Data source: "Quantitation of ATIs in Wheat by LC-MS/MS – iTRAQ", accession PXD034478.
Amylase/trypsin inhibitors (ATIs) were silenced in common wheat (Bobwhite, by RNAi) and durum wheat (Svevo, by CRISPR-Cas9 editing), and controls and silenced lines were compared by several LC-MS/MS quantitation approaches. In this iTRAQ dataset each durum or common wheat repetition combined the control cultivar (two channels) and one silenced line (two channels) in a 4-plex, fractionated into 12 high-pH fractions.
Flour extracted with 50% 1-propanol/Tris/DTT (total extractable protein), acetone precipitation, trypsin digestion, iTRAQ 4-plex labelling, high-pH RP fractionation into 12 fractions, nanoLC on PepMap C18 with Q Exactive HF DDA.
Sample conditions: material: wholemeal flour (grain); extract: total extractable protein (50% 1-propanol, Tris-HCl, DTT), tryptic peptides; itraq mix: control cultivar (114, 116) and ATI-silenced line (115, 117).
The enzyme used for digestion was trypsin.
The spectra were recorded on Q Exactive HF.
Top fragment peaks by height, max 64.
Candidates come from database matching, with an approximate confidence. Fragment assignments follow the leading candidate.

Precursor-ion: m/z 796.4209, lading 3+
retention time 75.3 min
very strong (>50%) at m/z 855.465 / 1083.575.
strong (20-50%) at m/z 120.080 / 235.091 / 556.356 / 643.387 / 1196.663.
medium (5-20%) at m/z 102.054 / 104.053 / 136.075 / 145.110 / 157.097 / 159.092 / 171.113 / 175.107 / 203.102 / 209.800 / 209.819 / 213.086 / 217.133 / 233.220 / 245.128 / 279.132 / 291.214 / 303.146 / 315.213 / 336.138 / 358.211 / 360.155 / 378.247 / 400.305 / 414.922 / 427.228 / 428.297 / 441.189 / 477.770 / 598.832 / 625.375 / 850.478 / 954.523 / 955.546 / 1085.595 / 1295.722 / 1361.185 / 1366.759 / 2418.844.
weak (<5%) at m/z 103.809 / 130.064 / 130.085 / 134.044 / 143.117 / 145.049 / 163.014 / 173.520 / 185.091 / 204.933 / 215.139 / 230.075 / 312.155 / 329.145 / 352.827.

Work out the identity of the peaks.
134.044 y1 | 235.091 y2 | 336.138 y3 | 315.213 b2 | 428.297 b3 | 556.356 b4 | 643.387 b5 | 855.465 b7 | 1083.575 b9 | 1196.663 b10 | 1295.722 b11 | 1366.759 b12 | 625.375 b5-H2O | 400.305 a3 | 143.117 int VA-CO | 157.097 int SP-CO | 171.113 int VA | 175.107 int TT-CO | 185.091 int SP | 203.102 int TT | 213.086 int PD | 215.139 int IT | 217.133 int PF-CO | 230.075 int ND | 245.128 int PF | 312.155 int PDV | 329.145 int VND | 358.211 int PFI | 360.155 int DPF | 102.054 E immonium | 120.080 F immonium | 145.110 intact tag

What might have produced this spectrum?
(itraq4)-VALQSPDVELVAVNDPFITTD [99%]

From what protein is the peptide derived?
Glyceraldehyde-3-phosphate dehydrogenase (TRITD_6Bv1G127010, A0A9R1BB71, Triticum turgidum), residues 64 to 84; the same sequence is also encoded elsewhere (other genes: 8).

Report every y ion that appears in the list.
y1, y2 and y3.

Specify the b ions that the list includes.
b2, b3, b4, b5, b7, b9, b10, b11 and b12.